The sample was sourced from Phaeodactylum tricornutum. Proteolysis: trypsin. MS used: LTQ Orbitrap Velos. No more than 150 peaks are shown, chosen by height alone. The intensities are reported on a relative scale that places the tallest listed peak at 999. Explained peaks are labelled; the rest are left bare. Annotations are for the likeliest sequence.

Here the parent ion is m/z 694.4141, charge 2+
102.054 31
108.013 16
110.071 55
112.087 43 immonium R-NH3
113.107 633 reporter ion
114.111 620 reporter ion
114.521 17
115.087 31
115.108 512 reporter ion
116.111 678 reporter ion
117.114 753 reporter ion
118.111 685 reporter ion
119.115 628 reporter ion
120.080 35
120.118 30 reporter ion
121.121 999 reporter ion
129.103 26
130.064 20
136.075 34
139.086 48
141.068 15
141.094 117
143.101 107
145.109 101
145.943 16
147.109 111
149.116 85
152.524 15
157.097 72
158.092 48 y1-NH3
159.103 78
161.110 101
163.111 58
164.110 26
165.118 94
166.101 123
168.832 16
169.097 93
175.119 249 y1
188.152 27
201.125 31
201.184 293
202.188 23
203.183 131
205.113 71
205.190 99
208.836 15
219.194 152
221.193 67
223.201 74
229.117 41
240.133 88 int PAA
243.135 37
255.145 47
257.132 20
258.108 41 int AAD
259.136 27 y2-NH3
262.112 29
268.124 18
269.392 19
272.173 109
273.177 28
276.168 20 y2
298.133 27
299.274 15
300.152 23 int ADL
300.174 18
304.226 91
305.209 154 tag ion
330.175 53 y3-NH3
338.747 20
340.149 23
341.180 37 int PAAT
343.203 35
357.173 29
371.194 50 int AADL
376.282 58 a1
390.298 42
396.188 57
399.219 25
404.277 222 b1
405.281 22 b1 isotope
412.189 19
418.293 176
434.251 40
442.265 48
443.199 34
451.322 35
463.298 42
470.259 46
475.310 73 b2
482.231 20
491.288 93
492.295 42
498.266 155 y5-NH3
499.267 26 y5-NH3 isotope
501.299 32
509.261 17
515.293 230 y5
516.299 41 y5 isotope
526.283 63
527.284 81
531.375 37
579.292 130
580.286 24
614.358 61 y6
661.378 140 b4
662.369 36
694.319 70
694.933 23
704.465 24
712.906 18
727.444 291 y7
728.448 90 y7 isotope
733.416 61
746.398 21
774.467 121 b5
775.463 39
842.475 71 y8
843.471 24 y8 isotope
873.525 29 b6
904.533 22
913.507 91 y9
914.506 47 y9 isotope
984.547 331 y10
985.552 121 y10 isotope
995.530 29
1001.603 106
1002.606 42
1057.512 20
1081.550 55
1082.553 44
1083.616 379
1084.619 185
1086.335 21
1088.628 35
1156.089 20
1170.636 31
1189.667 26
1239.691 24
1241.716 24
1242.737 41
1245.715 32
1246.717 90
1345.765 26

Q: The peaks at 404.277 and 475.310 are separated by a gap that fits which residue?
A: The spacing comes out at 71.033. That corresponds to alanine (A), residue mass 71.037.

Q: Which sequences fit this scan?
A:
- [iTRAQ8plex]-VAADLVPAATR, 99%

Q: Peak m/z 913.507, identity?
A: m/z 913.507 = y9; the last 9 residues (ADLVPAATR), charge 1+.